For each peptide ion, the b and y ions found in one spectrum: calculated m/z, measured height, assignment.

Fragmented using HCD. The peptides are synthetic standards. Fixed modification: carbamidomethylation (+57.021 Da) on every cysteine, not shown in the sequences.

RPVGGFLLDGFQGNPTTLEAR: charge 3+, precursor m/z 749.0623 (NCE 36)
175.1190 ... 200 "y1"
246.1561 ... 310 "y2"
254.1611 ... 30 "b2"
353.2296 ... 40 "b3"
364.2161 ... 60 "b7^2+"
375.1987 ... 160 "y3"
394.2191 ... 110 "y7^2+"
410.2510 ... 20 "b4"
420.7581 ... 60 "b8^2+"
467.2725 ... 50 "b5"
478.2716 ... 50 "b9^2+"
488.2827 ... 110 "y4"
506.7823 ... 50 "b10^2+"
580.3166 ... 10 "b11^2+"
589.3304 ... 240 "y5"
614.3409 ... 320 "b6"
672.8566 ... 30 "b13^2+"
690.3781 ... 190 "y6"
727.4250 ... 579 "b7"
787.4308 ... 999 "y7"
840.5090 ... 210 "b8"
901.4738 ... 160 "y8"
955.5359 ... 390 "b9"
958.4952 ... 599 "y9"
1012.5574 ... 509 "b10"
1086.5538 ... 150 "y10"
1159.6259 ... 140 "b11"
1233.6222 ... 20 "y11"
1287.6844 ... 20 "b12"
1290.6437 ... 20 "y12"
1344.7059 ... 40 "b13"
1405.6707 ... 20 "y13"
1458.7488 ... 60 "b14"

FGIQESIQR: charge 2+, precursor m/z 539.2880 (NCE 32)
175.1190 ... 120 "y1"
205.0972 ... 220 "b2"
303.1775 ... 130 "y2"
318.1812 ... 90 "b3"
380.7010 ... 70 "y6^2+"
416.2616 ... 70 "y3"
437.2431 ... 50 "y7^2+"
446.2398 ... 40 "b4"
503.2936 ... 400 "y4"
575.2824 ... 10 "b5"
632.3362 ... 719 "y5"
760.3948 ... 999 "y6"
873.4789 ... 120 "y7"
930.5003 ... 330 "y8"

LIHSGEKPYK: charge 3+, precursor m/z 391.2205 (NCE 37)
147.1128 ... 470 "y1"
204.1181 ... 120 "y3^2+"
227.1754 ... 40 "b2"
310.1761 ... 609 "y2"
361.1976 ... 10 "y6^2+"
364.2343 ... 130 "b3"
404.7136 ... 20 "y7^2+"
407.2289 ... 999 "y3"
473.2431 ... 180 "y8^2+"
508.2878 ... 20 "b5"
535.3239 ... 100 "y4"
637.3304 ... 20 "b6"
721.3879 ... 80 "y6"
808.4199 ... 260 "y7"

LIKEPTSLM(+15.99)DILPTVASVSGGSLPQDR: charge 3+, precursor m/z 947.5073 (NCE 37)
175.1190 ... 569 "y1"
227.1754 ... 110 "b2"
290.1459 ... 50 "y2"
484.3130 ... 90 "b4"
515.2573 ... 480 "y4"
572.7996 ... 60 "b10^2+"
628.3413 ... 100 "y5"
629.3416 ... 50 "b11^2+"
715.3734 ... 70 "y6"
769.4454 ... 40 "b7"
772.3948 ... 170 "y7"
829.4163 ... 470 "y8"
916.4483 ... 999 "y9"
1015.5167 ... 230 "y10"
1102.5487 ... 420 "y11"
1144.5918 ... 190 "b10"
1173.5858 ... 280 "y12"
1257.6759 ... 80 "b11"
1272.6543 ... 80 "y13"
1370.7600 ... 80 "b12"
1373.7019 ... 50 "y14"
1470.7546 ... 290 "y15"
1583.8387 ... 40 "y16"

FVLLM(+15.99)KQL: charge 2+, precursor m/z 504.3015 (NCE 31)
132.1019 ... 70 "y1"
247.1441 ... 999 "b2"
260.1605 ... 60 "y2"
324.6911 ... 20 "y5^2+"
360.2282 ... 190 "b3"
381.2331 ... 180 "y6^2+"
388.2554 ... 270 "y3"
430.7673 ... 20 "y7^2+"
438.7542 ... 20 "b7^2+"
473.3122 ... 10 "b4"
535.2908 ... 320 "y4"
620.3477 ... 30 "b5"
648.3749 ... 370 "y5"
748.4426 ... 40 "b6"
761.4590 ... 799 "y6"
860.5274 ... 70 "y7"
876.5012 ... 60 "b7"

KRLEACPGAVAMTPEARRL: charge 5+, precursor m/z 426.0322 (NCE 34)
132.1019 ... 40 "y1"
258.1743 ... 90 "y4^2+"
288.2030 ... 20 "y2"
299.6872 ... 20 "b5^2+"
371.2219 ... 210 "y6^2+"
379.7025 ... 320 "b6^2+"
421.7458 ... 270 "y7^2+"
428.2289 ... 30 "b7^2+"
456.7396 ... 320 "b8^2+"
487.2660 ... 519 "y8^2+"
492.2582 ... 430 "b9^2+"
515.3412 ... 20 "y4"
522.7845 ... 999 "y9^2+"
527.3300 ... 30 "b4"
541.7924 ... 50 "b10^2+"
572.3188 ... 190 "y10^2+"
577.3110 ... 30 "b11^2+"
598.3671 ... 20 "b5"
607.8373 ... 50 "y11^2+"
636.3481 ... 20 "y12^2+"
741.4366 ... 30 "y6"
758.3978 ... 30 "b6"
912.4720 ... 20 "b8"
983.5091 ... 30 "b9"

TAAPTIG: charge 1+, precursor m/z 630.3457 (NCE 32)
173.0921 ... 150 "b2"
189.1234 ... 130 "y2"
244.1292 ... 140 "b3"
290.1711 ... 100 "y3"
341.1819 ... 50 "b4"
387.2238 ... 999 "y4"
442.2296 ... 70 "b5"
458.2609 ... 130 "y5"
555.3137 ... 40 "b6"

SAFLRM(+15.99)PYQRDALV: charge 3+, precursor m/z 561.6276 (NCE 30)
118.0863 ... 450 "y1"
159.0764 ... 290 "b2"
231.1703 ... 80 "y2"
306.1448 ... 100 "b3"
361.6863 ... 30 "b6^2+"
481.2587 ... 30 "y8^2+"
573.3355 ... 40 "y5"
575.3300 ... 20 "b5"
632.8270 ... 160 "y10^2+"
633.8242 ... 60 "b10^2+"
689.3690 ... 390 "y11^2+"
691.3377 ... 330 "b11^2+"
701.3940 ... 160 "y6"
722.3654 ... 80 "b6"
726.8563 ... 709 "b12^2+"
762.9032 ... 999 "y12^2+"
783.3983 ... 699 "b13^2+"
798.4218 ... 60 "y13^2+"
864.4574 ... 20 "y7"
961.5101 ... 60 "y8"

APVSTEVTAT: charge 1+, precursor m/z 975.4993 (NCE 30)
169.0972 ... 270 "b2"
268.1656 ... 340 "b3"
355.1976 ... 300 "b4"
585.2878 ... 999 "b6"
684.3563 ... 559 "b7"
785.4039 ... 130 "b8"
856.4411 ... 210 "b9"

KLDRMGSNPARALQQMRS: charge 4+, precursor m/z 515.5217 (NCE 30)
106.0499 ... 40 "y1"
386.5451 ... 60 "y10^3+"
451.7293 ... 20 "b8^2+"
521.2501 ... 20 "y4"
530.7877 ... 20 "y9^2+"
568.2911 ... 80 "y15^3+"
579.3140 ... 220 "y10^2+"
606.6334 ... 360 "y16^3+"
636.3355 ... 20 "y11^2+"
644.3281 ... 999 "y17^3+"
708.3622 ... 20 "y13^2+"